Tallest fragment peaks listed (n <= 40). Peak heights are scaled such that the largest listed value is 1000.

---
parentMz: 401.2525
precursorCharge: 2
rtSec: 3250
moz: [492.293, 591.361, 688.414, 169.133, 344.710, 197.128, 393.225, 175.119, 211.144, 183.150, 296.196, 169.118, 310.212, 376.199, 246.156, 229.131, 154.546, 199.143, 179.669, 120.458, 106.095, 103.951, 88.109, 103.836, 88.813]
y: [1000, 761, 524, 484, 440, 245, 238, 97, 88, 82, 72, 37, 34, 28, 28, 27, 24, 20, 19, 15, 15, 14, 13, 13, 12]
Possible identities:
1. IPVVFAR: 99%
Formula: C39H64N10O8
Calculated monoisotopic mass: 800.4909 Da
Bonds covered: 6 of 6
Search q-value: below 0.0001
Order taken from the database: none
Labelled peaks:
ion	m/z
y4	492.293
y5	591.361
y6	688.414
int(PV-28)	169.133
y6^2	344.710
int(PV)	197.128
y3	393.225
y1	175.119
b2	211.144
a2	183.150
int(PVV)	296.196
b3	310.212
y3-17	376.199
y2	246.156
y2-17	229.131
int(VV)	199.143

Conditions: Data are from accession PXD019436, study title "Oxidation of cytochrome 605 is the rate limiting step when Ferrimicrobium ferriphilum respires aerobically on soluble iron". The biological source of the sample is Ferrimicrobium acidiphilum DSM 19497. Experimental condition: strain: DSM 19497; material: cells. The digest was prepared with trypsin. For these measurements the instrument was Orbitrap Fusion and fragmentation was done by HCD.